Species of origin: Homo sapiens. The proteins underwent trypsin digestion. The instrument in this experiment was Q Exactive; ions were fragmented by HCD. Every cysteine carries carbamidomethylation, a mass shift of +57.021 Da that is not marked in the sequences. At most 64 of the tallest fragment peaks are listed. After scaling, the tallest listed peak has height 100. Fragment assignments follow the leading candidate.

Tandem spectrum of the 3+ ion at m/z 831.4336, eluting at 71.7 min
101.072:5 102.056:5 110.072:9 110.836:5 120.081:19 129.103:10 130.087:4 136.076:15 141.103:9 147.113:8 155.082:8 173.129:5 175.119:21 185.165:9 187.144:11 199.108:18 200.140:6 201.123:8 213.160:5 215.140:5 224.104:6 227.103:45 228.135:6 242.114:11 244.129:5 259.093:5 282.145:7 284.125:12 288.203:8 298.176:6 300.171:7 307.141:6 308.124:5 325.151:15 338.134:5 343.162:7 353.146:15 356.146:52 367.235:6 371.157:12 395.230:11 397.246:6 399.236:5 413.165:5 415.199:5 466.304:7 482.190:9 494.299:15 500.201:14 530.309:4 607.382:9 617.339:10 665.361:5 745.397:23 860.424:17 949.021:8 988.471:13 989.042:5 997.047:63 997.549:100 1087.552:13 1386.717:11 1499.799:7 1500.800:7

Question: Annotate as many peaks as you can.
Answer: y(1) +R at 175.119 | y(2) +L at 288.203 | y(4) +NQ at 530.309 | y(5) +S at 617.339 | y(6) +Q at 745.397 | y(7) +D at 860.424 | y(9) +VQ at 1087.552 | y(11) +GK(+114.04) at 1386.717 | y(12) +L at 1499.799 | y(17)++ at 997.047 | b(3) +SGP at 242.114 | b(4) +E at 371.157 | b(5) +E at 500.201 | y(3)-NH3 at 399.236 | y(5)-H2O++ at 300.171 | b(3)-H2O at 224.104 | b(4)-H2O at 353.146 | b(5)-H2O at 482.190 | a(4) at 343.162 | int(PPS) at 282.145 | int(GPE) at 284.125 | int(PSL) at 298.176 | int(PEE-H2O) at 338.134 | int(PEE) at 356.146 | int(PPSL) at 395.230 | int(PSLV) at 397.246 | int(GPEE) at 413.165 | int(PPSLV) at 494.299 | int(PPSLVL) at 607.382 | immonium Q at 101.072 | immonium E at 102.056 | y(17)++ iso1 at 997.549 | y(12) iso1 at 1500.800

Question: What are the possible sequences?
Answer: SGPEEPPSLVLGK(+114.04)VQDQSNQLR
Conf.: 99%
Alternative assignments: nothing close

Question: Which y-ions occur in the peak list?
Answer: y1, y2, y4, y5, y6, y7, y9, y11, y12 and y17.

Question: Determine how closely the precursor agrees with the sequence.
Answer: Against the calculated m/z of 831.4295, the error is +4.9 ppm.

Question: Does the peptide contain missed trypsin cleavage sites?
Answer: No missed sites.